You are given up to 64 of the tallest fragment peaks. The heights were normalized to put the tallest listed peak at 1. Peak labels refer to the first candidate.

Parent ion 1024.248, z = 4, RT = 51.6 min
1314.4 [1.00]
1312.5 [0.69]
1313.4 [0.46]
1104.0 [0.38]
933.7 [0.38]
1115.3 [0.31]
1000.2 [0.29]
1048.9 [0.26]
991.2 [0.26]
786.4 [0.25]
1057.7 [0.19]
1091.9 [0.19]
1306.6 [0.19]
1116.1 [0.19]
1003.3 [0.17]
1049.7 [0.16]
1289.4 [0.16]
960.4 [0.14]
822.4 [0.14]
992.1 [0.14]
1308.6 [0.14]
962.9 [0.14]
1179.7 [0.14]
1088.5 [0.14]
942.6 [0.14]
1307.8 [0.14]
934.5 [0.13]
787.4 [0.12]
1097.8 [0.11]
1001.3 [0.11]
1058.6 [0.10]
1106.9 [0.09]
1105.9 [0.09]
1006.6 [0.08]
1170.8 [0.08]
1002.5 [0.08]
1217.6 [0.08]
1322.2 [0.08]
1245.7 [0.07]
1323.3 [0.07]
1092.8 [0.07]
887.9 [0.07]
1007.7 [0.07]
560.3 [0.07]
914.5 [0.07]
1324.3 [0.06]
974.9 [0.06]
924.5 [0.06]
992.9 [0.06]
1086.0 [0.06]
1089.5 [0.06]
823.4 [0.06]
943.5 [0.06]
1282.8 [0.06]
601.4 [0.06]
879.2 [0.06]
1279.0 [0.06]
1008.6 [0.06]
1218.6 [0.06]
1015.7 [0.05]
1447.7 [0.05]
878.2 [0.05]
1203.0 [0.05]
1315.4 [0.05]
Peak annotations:
* 786.4 = y8
* 787.4 = y8 13C
* 822.4 = b5
* 823.4 = b5 13C
* 878.2 = b10(2+)
* 914.5 = y9
* 924.5 = y15-H2O(2+)
* 933.7 = y15(2+)
* 942.6 = b11(2+)
* 991.2 = y16(2+)
* 1000.2 = b12(2+)
* 1048.9 = y17(2+) or y23(3+)
* 1057.7 = b13(2+)
* 1088.5 = y11
* 1089.5 = y11 13C
* 1091.9 = y24(3+)
* 1104.0 = b21(3+)
* 1105.9 = y18(2+) or b14-H2O(2+)
* 1115.3 = b14(2+)
* 1170.8 = y19(2+)
* 1217.6 = y12
* 1218.6 = y12 13C
* 1322.2 = b15-H2O(2+)
Leading candidate: [TMTpro]-GSEEDEEEK[TMTpro]LEDDDK[TMTpro]SEESSQPEAGAVSR - confident
Elemental formula: C149[13C]21H272N38[15N]6O71
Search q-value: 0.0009
Protein match: Chromodomain-helicase-DNA-binding protein 7 (CHD7, Q9P2D1)
Protein positions: 2236-2264
Observed mass: 4092.963 Da
Order taken from the database: G1-D5, E6-L10, K15-E17, P22-R29

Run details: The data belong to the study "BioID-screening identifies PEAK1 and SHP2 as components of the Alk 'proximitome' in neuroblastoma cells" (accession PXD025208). Biological source: Homo sapiens. Proteolysis was carried out with trypsin. Fragmentation by CID; spectra measured on Orbitrap Fusion Lumos. Fragment masses are of low resolution, good to about 0.5 m/z.